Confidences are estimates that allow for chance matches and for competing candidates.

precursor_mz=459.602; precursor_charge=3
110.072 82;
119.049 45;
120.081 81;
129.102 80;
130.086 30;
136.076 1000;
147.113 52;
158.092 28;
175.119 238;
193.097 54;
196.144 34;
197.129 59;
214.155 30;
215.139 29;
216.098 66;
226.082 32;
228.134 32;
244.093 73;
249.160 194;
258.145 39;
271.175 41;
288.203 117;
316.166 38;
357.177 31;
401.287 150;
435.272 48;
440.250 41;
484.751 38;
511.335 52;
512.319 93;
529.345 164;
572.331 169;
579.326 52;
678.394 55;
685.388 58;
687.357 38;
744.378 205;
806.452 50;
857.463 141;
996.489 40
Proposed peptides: {"KELSLGGYQILR": "99%"}
Modifications: none
Calculated mass: 1375.7823 Da
Matched intensity: 54%
Bonds covered: 7 of 11
Peak annotations: {"y1": 175.119, "y2": 288.203, "y3": 401.287, "y4": 529.345, "y7": 806.452, "b2": 258.145, "b7": 685.388, "y1-NH3": 158.092, "y2-NH3": 271.175, "y4-H2O": 511.335, "y4-NH3": 512.319, "b4-H2O": 440.250, "internal LGG": 228.134, "imm(Y)": 136.076}

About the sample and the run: Organisms in this study: Spodoptera frugiperda and Trichoplusia ni. The sample: strain: Sf21; material: cells; extract: tryptic peptides, high pH reversed-phase prefractionated; method: MaxQuant Andromeda peak list, HCD FTMS. Enzyme used for proteolysis: trypsin. Charge deconvolution was applied to those fragments whose charge was readable.